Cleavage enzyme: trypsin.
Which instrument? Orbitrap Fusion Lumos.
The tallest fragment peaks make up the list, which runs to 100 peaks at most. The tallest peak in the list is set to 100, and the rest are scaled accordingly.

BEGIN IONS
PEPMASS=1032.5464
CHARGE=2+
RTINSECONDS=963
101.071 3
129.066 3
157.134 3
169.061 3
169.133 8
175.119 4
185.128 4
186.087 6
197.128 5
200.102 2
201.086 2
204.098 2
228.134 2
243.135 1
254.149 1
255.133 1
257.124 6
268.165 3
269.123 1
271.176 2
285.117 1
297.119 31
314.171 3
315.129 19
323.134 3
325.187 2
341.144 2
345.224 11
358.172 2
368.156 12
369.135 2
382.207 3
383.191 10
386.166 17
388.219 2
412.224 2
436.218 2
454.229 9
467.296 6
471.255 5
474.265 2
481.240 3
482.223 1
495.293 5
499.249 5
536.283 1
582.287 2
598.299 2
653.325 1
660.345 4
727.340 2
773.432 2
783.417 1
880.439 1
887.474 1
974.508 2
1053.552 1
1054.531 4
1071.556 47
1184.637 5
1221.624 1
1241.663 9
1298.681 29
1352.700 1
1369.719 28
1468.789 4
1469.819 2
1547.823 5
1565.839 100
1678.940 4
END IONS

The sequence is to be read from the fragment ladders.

The precursor at m/z 1032.5464, charge 2+, has a neutral mass of 2063.078 Da.

y series from the C-terminal end, starting value H2O + H+ (19.018):
y1 175.119: +156.101 = R
y3 345.224: +170.105 = a gap that may be A + V, or G + L/I (this step gives no order)
y4 474.265: +129.041 = E
y5 660.345: +186.080 = W
y6 773.432: +113.087 = L/I
y7 887.474: +114.042 = N
y8 974.508: +87.034 = S
y9 1071.556: +97.048 = P
y10 1184.637: +113.081 = L/I
y11 1241.663: +57.026 = G
y12 1298.681: +57.018 = G
y13 1369.719: +71.038 = A
y14 1468.789: +99.070 = V
y15 1565.839: +97.050 = P
What is left from the last y ion to MH+: 498.25 = a gap, left open

b ladder from the N-terminus, baseline proton = 1.007:
b(n) 315.129: +314.122 = a gap that may be Q + W (this step gives no order)
b(n) 386.166: +71.037 = A
b(n) 499.249: +113.083 = L/I

Together the steps give <314.122>ALPVAGGLPSNLWE<170.105>R, with each open stretch written as its mass. Leu and Ile weigh the same, so both are written L.

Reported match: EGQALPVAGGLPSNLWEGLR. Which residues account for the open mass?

314.122: EGQ, 314.123 by calculation
170.105: GL, 170.106 by calculation
Total: 2063.080 Da calculated, 2063.078 Da from the precursor.

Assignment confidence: 0.99
Peak labels: [(1565.839, "y15"), (1071.556, "y9"), (297.119, "b3-H2O"), (1298.681, "y12"), (1369.719, "y13"), (315.129, "b3"), (386.166, "b4"), (368.156, "b4-H2O"), (345.224, "y3"), (1241.663, "y11"), (169.133, "internal-PV-CO"), (186.087, "internal-GQ"), (257.124, "internal-GQA"), (495.293, "internal-PVAGGL"), (499.249, "b5"), (1547.823, "y15-H2O"), (1184.637, "y10"), (471.255, "a5"), (197.128, "internal-PV"), (660.345, "y5"), (1054.531, "y9-NH3"), (175.119, "y1"), (185.128, "internal-AL"), (1468.789, "y14"), (101.071, "immonium Q"), (268.165, "internal-PVA"), (382.207, "internal-PVAGG"), (169.061, "b2-H2O"), (129.066, "internal-AG"), (481.240, "b5-H2O"), (157.134, "internal-AL-CO"), (474.265, "y4"), (773.432, "y6"), (974.508, "y8"), (325.187, "internal-PVAG"), (358.172, "a4"), (228.134, "internal-NL"), (598.299, "internal-PSNLW"), (200.102, "internal-QA"), (727.340, "internal-PSNLWE"), (271.176, "y2-NH3"), (482.223, "b5-NH3"), (783.417, "y15++"), (887.474, "y7"), (1053.552, "y9-H2O"), (1352.700, "y13-NH3")]